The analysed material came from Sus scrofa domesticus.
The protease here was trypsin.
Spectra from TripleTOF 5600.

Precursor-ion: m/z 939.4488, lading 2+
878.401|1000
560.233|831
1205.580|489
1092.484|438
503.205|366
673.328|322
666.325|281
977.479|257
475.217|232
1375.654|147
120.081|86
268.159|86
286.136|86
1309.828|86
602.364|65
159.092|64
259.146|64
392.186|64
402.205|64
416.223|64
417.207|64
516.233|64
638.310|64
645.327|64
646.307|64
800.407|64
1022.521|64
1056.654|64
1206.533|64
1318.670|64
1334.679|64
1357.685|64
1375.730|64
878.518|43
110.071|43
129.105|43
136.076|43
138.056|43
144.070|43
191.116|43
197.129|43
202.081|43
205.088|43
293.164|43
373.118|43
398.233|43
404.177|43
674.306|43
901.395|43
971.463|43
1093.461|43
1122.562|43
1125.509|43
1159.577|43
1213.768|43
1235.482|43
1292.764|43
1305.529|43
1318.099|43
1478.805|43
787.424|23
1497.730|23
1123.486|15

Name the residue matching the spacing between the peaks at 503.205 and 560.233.
The spacing of 57.028 matches glycine (G), whose residue mass is 57.021.

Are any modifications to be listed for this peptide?
Yes. Modification list: cyclisation to pyroglutamate on the N-terminus.

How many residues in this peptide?
17 amino acid residues.

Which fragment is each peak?
416.223 = y4, 666.325 = y6 +SY, 878.401 = y8 +PD, 977.479 = y9 +V, 1092.484 = y10 +D, 1205.580 = y11 +I, 1318.670 = y12 +L, 503.205 = b4, 560.233 = b5 +G, 673.328 = b6 +L, 1357.685 = y13-H2O, 475.217 = a4, 645.327 = a6, 197.129 = internal VP, 136.076 = immonium Y

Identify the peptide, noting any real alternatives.
(pyro)-QDYLGLIDVPDSYSGPR
How sure: firm